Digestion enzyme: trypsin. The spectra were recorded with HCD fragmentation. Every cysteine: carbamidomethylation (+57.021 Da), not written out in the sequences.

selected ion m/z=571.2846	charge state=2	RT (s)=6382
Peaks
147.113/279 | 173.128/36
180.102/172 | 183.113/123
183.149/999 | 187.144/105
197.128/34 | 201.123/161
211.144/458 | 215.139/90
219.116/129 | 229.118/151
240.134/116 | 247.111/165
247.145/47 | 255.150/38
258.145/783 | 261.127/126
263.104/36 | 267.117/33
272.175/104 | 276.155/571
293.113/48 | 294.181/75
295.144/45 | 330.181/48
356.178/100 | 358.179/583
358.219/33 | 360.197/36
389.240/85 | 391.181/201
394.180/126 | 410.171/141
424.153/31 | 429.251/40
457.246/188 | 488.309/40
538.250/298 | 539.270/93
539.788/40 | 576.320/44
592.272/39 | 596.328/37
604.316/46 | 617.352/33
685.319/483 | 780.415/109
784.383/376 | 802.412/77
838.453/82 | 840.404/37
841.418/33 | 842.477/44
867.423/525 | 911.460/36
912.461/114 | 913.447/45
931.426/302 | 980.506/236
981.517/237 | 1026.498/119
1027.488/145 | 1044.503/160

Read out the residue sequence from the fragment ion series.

A neutral mass of 1140.555 Da follows from the precursor at m/z 571.2846 with charge 2+.

y series read C-terminus first; origin at water plus a proton (19.018):
y1 147.113: +128.095 = K
y2 276.155: +129.042 = E
y3 391.181: +115.026 = D
y4 538.250: +147.069 = F
y5 685.319: +147.069 = F
y6 784.383: +99.064 = V
y7 931.426: +147.043 = M(+15.99)
y8 1044.503: +113.077 = L/I
The gap from the last y ion to the whole peptide (MH+) is 97.06, which corresponds to P

b series, read from the N-terminus, beginning at a proton (1.007):
b2 211.144: +210.137 = a gap consistent with L/I + P
b3 358.179: +147.035 = M(+15.99)
b4 457.246: +99.067 = V
b5 604.316: +147.070 = F

The peptide comes out as PLM(+15.99)VFFDEK, calculated mass 1140.553 Da. Note that the steps do not separate L from I.

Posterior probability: 0.99
Fragment annotation: y1 +K (147.113), y2 +E (276.155), y3 +D (391.181), y4 +F (538.250), y5 +F (685.319), y6 +V (784.383), y7 +M(+15.99) (931.426), y8 +L (1044.503), b2 +PL (211.144), b3 +M(+15.99) (358.179), b4 +V (457.246), b5 +F (604.316), y2-H2O (258.145), y7-CH4SO (867.423), y8-CH4SO (980.506), y8-H2O (1026.498), y8-NH3 (1027.488), b3-CH4SO (294.181), b7-CH4SO (802.412), a2 (183.149), a3 (330.181), a4 (429.251), a5 (576.320), int. M(+15.99)V-CO (219.116), int. M(+15.99)V (247.111), int. VF (247.145), int. LM(+15.99) (261.127), int. FD (263.104), int. FF (295.144), int. LM(+15.99)V (360.197), int. M(+15.99)VF (394.180), int. FFD (410.171), y8-CH4SO isotope (981.517)